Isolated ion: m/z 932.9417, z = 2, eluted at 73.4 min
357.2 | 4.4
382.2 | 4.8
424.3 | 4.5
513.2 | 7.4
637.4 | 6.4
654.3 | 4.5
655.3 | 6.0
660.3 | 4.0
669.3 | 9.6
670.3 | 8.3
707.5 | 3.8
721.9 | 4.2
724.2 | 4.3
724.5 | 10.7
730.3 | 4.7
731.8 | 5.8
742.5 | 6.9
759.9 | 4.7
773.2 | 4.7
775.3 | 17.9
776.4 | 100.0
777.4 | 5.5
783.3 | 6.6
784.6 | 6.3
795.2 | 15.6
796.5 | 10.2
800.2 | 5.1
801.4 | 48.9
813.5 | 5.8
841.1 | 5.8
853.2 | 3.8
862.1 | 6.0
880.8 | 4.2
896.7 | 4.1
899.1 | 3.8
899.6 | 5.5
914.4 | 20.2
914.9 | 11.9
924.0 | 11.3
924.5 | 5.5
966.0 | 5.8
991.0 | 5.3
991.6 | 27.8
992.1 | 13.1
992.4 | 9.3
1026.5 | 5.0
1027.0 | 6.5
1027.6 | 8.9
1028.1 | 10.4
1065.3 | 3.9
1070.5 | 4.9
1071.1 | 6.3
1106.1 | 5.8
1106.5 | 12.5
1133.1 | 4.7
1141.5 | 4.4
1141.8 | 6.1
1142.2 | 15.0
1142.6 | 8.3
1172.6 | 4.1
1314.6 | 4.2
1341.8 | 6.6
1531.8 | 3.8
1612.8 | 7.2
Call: DHGDVSNQLYANYAIGK
Conf.: 0.90
Could also be: none found
Modifications: none
Formula: C81H121N23O28
Monoisotopic mass: 1863.8751 Da
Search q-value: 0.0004
From protein: Vacuolar proton pump subunit B (AB1Y20_020079, A0AB34JWJ6)
Residues whose order the peaks leave open: D1-H2, G3-V5, S6-Q8, Y10-N12, Y13-A14, I15-K17
Peak assignments:
| m/z | ion |
|---|---|
| 775.3 | b(14) 2+ |
| 853.2 | b(8) |
| 899.6 | y(8) |
| 924.0 | parent-H2O 2+ |
| 1172.6 | a(11) |
| 1314.6 | b(12) |
| 1341.8 | y(12) |
| 1531.8 | b(14)-NH3 |
| 1612.8 | y(15) |

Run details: This sample is of Prymnesium parvum origin. Enzyme used for proteolysis: trypsin. Note that the data were acquired on Orbitrap Fusion with CID fragmentation. Fragment tolerance: 0.5 m/z.